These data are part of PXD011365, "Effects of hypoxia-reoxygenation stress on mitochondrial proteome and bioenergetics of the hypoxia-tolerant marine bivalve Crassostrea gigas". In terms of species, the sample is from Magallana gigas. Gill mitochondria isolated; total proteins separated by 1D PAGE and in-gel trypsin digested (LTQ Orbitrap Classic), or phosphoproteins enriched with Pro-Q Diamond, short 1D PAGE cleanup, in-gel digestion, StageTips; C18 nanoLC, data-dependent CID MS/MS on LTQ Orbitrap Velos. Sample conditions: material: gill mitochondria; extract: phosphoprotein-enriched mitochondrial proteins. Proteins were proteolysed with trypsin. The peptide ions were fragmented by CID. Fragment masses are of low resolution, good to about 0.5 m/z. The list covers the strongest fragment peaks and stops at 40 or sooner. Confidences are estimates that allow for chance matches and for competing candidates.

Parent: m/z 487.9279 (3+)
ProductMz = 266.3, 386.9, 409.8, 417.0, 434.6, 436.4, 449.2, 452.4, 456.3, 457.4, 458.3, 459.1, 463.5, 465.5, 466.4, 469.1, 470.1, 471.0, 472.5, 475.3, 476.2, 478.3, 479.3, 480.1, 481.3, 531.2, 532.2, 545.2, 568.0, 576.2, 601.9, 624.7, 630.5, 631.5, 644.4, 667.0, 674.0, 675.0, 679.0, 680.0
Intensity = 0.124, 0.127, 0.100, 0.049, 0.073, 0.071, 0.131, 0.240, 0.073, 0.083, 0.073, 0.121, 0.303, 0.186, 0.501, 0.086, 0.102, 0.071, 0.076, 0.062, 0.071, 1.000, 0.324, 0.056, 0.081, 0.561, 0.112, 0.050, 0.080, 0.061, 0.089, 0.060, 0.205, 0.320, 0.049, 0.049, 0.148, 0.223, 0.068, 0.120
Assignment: no reliable match
Neutral mass: 1460.762 Da